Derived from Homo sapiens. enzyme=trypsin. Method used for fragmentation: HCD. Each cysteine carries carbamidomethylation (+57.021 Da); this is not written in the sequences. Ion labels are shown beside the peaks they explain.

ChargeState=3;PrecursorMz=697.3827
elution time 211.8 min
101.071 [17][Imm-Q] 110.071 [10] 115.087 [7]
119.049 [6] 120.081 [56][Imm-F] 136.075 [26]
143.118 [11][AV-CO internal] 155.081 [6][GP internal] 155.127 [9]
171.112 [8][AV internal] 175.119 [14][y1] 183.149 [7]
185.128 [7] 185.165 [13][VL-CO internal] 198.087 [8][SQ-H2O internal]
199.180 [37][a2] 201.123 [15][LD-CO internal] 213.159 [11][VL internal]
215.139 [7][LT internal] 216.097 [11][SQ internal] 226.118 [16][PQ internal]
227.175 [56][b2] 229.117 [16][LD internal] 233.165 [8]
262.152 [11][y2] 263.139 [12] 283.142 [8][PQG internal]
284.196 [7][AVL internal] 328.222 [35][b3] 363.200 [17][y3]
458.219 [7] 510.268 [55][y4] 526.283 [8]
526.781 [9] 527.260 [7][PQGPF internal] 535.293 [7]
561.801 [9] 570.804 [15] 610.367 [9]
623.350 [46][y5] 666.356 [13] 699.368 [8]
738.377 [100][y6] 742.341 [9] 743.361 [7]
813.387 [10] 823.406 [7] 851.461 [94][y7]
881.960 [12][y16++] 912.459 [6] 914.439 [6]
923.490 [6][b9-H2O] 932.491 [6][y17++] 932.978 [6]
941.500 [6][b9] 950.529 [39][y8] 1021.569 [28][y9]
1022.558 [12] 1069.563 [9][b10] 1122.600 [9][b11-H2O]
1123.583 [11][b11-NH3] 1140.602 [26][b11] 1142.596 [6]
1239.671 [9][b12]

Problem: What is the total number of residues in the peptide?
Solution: The peptide is 19 residues long.

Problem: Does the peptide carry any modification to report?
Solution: None to report.

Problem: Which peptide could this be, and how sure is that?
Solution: LLTPQGPFSQAVLDIFTSR
Posterior probability: 99%
Lower-ranked matches: none close

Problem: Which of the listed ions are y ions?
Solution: y1, y2, y3, y4, y5, y6, y7, y8, y9, y16 and y17.

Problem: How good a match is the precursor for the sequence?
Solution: The mass error is +2.6 ppm, as the calculated m/z is 697.3809.